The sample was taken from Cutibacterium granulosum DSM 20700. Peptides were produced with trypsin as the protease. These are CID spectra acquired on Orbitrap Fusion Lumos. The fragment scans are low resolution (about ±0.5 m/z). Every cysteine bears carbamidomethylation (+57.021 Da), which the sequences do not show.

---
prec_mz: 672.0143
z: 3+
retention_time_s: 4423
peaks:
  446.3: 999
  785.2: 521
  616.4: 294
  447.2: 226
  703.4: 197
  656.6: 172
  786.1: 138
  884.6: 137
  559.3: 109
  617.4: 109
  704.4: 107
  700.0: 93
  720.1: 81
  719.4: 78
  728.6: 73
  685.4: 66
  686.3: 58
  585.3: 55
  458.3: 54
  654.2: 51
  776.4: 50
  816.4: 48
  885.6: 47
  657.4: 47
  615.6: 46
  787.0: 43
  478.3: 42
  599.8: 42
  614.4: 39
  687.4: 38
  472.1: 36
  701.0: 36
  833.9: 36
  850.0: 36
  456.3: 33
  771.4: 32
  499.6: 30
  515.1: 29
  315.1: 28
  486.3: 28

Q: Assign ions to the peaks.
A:
446.3,y4
447.2,y4 isotope
472.1,b4
478.3,b9^2+
559.3,y5
585.3,b5
615.6,y12^2+
616.4,y6
617.4,y6 isotope
656.6,b12^2+
685.4,y7-H2O
700.0,b13^2+
703.4,y7
704.4,y7 isotope
728.6,b14^2+
785.2,b15^2+
816.4,y8
884.6,b8
885.6,b8 isotope

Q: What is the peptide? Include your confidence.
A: PCDVLTVVAQDISGLPSSR
How sure: 99%

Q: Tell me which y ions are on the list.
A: y4, y5, y6, y7, y8 and y12.